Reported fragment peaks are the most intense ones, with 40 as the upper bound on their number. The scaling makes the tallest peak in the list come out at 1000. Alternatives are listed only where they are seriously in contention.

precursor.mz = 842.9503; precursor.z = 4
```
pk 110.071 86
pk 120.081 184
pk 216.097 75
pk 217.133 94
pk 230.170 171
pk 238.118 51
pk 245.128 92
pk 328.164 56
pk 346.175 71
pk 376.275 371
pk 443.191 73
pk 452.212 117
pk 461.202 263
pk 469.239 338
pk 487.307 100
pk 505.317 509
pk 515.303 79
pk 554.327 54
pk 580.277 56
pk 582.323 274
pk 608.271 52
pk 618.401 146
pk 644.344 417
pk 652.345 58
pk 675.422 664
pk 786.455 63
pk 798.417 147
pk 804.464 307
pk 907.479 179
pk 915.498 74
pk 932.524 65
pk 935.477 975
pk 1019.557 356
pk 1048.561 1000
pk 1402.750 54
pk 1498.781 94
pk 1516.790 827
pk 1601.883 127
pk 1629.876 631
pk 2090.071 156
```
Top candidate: (+229.16)-DGIEPGHIPGTVNIPFTDFLSQEGLEK(+229.16) - high, 99%
Error: +0.5 ppm | Bond coverage: 17 of 26 | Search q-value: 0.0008 | Protein's organism: Homo sapiens | Neutral mass: 3367.772 Da
Fragment matches:
imm(H): 110.071
imm(F): 120.081
int SQ: 216.097
int PF-CO: 217.133
tag ion: 230.170
int PF: 245.128
int PFT-H2O: 328.164
int PFT: 346.175
y1: 376.275
int PFTD: 461.202
int PGTVN: 469.239
a3: 487.307
y2: 505.317
b3: 515.303
int PGTVNI: 582.323
int PFTDF: 608.271
y3: 618.401
b4: 644.344
b11^2+: 652.345
y4: 675.422
y5-H2O: 786.455
b6: 798.417
y5: 804.464
a7: 907.479
y6-NH3: 915.498
y6: 932.524
b7: 935.477
y7: 1019.557
b8: 1048.561
b12: 1402.750
b13-H2O: 1498.781
b13: 1516.790
a14: 1601.883
b14: 1629.876
b18: 2090.071

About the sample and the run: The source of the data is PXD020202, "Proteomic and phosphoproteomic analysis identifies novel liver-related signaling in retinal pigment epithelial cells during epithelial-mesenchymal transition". Taxonomy: Homo sapiens. Conditions of this sample: strain: hiPSC-derived retinal pigment epithelium (from IMR-90 fibroblast iPSCs); material: cells. Cleavage enzyme: trypsin. Tandem mass spectra were obtained on Q Exactive. Where isotope peaks gave a fragment's charge, it was converted to its singly charged m/z.